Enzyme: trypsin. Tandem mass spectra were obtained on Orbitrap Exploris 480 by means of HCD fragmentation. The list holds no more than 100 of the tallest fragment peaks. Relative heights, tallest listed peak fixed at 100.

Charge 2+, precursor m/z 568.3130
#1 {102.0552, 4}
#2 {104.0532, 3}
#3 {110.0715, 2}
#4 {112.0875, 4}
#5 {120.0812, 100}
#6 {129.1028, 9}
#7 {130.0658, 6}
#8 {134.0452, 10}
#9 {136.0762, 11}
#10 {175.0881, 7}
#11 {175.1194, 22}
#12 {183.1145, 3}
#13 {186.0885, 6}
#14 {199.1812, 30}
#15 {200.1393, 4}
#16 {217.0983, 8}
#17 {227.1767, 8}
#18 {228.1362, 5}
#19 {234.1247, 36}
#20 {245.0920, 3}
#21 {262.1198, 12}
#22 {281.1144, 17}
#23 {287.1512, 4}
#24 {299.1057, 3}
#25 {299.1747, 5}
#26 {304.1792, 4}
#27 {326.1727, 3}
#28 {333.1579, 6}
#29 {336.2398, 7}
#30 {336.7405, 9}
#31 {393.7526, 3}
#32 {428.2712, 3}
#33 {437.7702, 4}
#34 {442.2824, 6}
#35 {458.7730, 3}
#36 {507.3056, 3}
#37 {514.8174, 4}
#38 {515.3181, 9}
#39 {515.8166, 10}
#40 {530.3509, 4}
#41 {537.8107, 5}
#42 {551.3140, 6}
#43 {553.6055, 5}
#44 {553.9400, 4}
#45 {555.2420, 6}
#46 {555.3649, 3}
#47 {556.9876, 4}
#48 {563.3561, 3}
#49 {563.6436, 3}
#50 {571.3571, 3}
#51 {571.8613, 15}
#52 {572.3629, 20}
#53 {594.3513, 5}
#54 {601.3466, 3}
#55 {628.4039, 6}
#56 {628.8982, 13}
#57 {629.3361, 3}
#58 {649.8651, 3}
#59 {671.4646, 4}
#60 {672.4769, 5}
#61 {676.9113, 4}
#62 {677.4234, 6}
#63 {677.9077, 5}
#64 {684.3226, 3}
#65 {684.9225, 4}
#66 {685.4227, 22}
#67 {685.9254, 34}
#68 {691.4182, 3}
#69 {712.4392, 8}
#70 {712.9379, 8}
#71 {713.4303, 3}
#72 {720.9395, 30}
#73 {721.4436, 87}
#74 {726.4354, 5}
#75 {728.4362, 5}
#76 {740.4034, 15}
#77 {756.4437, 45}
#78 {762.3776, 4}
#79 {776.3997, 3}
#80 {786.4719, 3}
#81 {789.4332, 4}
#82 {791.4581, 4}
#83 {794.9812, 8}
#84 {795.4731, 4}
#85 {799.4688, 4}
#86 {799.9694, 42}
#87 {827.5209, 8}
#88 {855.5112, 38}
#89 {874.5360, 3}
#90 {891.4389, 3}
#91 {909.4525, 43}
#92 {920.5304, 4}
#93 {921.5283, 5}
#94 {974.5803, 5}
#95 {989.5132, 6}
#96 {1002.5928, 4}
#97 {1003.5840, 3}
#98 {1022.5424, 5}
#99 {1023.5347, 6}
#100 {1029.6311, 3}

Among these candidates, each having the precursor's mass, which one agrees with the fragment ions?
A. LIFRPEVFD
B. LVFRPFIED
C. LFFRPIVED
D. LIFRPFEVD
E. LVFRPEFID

Selected: A, LIFRPEVFD. Matched fragment ions of the b and y series: 10 for A, 4 for B, 3 for C, 7 for D and 4 for E.

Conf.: 99%
Identified fragments:
102.0552 → E immonium
112.0875 → R-NH3 immonium
120.0812 → F immonium
134.0452 → y1
199.1812 → a2
227.1767 → b2
281.1144 → y2
326.1727 → internal-PEV
530.3509 → b4
756.4437 → b6
762.3776 → y6
827.5209 → a7
855.5112 → b7
891.4389 → y7-H2O
909.4525 → y7
1002.5928 → b8
1022.5424 → y8